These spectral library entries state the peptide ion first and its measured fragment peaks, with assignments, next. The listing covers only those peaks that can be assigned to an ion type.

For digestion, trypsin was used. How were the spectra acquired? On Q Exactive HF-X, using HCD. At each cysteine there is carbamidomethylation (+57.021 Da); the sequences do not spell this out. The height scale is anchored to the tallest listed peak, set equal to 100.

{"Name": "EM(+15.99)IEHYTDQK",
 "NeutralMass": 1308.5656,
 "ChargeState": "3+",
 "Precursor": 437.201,
 "ions": [[129.104,100,"y1-H2O"],[258.148,51,"y2-NH3"],[259.078,41,"b2-H2O"],[136.077,38,"Y immonium"],[147.115,38,"y1"],[110.073,38,"H immonium"],[275.176,33,"y2"],[257.164,30,"y2-H2O"],[396.193,27,"y6(2+)"],[654.320,24,"y5"],[130.088,22,"y1-NH3"],[102.057,18,"a1"],[491.253,17,"y4"],[451.710,16,"y7-H2O(2+)"],[380.198,14,"IEH internal"],[104.054,12,"M immonium"],[390.203,9,"y3"],[460.714,8,"y7(2+)"],[101.073,7,"Q immonium"],[791.375,6,"y6"]]}
Posterior probability: 0.99

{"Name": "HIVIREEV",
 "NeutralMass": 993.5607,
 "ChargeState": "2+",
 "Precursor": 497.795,
 "ions": [[744.435,100,"y6"],[223.158,87,"a2"],[110.073,80,"H immonium"],[857.520,46,"y7"],[251.154,43,"b2"],[645.364,19,"y5"],[332.212,7,"b3-H2O"],[350.225,5,"b3"],[439.253,4,"b7(2+)"],[532.278,4,"y4"],[515.252,3,"y4-NH3"]]}
Posterior probability: 0.98

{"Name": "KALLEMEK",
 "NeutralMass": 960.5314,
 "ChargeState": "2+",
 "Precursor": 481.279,
 "ions": [[129.104,100,"y1-H2O"],[833.454,72,"y7"],[762.417,47,"y6"],[472.766,40,"precursor-NH3(2+)"],[147.115,34,"y1"],[649.332,25,"y5"],[407.201,21,"y3"],[130.088,19,"y1-NH3"],[536.245,16,"y4"],[183.115,13,"b2-NH3"],[276.159,10,"y2"],[258.148,10,"y2-H2O"],[200.142,9,"b2"],[815.441,8,"b7"],[102.057,7,"E immonium"],[101.109,7,"a1"],[356.223,7,"LLE internal"],[427.261,7,"ALLE internal"],[296.200,6,"b3-NH3"],[555.362,6,"b5"],[243.137,5,"LE internal"],[182.131,5,"b2-H2O"],[686.399,5,"b6"],[313.228,5,"b3"],[295.217,5,"b3-H2O"],[298.216,4,"ALL internal"],[538.336,4,"b5-NH3"],[261.093,4,"EM internal"],[104.055,4,"M immonium"],[227.179,3,"LL internal"],[503.224,3,"LEME internal"],[426.314,3,"b4"],[185.131,3,"AL internal"],[472.270,3,"precursor-H2O(2+)"],[487.265,2,"LLEM internal"],[390.138,2,"EME internal"],[374.180,2,"LEM internal"],[199.183,2,"LL-CO internal"],[215.143,2,"LE-CO internal"],[157.136,2,"AL-CO internal"],[798.422,2,"b7-NH3"],[669.369,2,"b6-NH3"],[285.233,1,"a3"],[398.319,1,"a4"],[537.343,1,"b5-H2O"],[409.289,1,"b4-NH3"],[243.081,1,"EM-H2O internal"]]}
Posterior probability: 0.99

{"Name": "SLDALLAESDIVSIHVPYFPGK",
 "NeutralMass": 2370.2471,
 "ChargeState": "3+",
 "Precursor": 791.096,
 "ions": [[301.191,100,"y3"],[173.131,88,"a2"],[708.381,78,"y6"],[316.155,68,"b3"],[387.191,61,"b4"],[201.125,55,"b2"],[369.180,37,"b4-H2O"],[300.159,36,"LDA internal"],[879.964,36,"y16(2+)"],[936.512,31,"y17(2+)"],[500.284,30,"b5"],[1144.636,29,"y10"],[482.263,28,"b5-H2O"],[1243.697,25,"y11"],[448.264,25,"y4"],[944.515,24,"y8"],[844.451,23,"y15(2+)"],[147.114,22,"y1"],[129.104,22,"y1-H2O"],[120.083,18,"F immonium"],[779.923,17,"y14(2+)"],[204.137,17,"y2"],[807.447,14,"y7"],[611.332,13,"y5"],[136.078,13,"Y immonium"],[613.354,12,"b6"],[993.047,10,"y18(2+)"]]}
Posterior probability: 0.90

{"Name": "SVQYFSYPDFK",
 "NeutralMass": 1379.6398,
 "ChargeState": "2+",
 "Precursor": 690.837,
 "ions": [[159.115,100,"a2"],[506.268,94,"y4"],[101.073,66,"Q immonium"],[315.170,50,"b3"],[294.185,49,"y2"],[903.435,47,"y7"],[187.110,45,"b2"],[1066.502,43,"y8"],[756.367,39,"y6"],[120.083,33,"F immonium"],[588.780,33,"y9-H2O(2+)"],[147.115,24,"y1"],[136.078,24,"Y immonium"],[129.104,22,"y1-H2O"],[669.334,21,"y5"],[228.137,20,"VQ internal"],[264.138,15,"QY-CO internal"],[200.142,14,"VQ-CO internal"],[1177.546,12,"y9-NH3"],[292.133,12,"QY internal"],[130.088,9,"y1-NH3"],[478.235,8,"b4"],[213.089,8,"PD internal"],[1275.630,7,"y10-H2O"],[360.159,7,"PDF internal"],[460.225,5,"b4-H2O"],[409.213,5,"y3"],[439.204,5,"QYF internal"]]}
Posterior probability: 0.99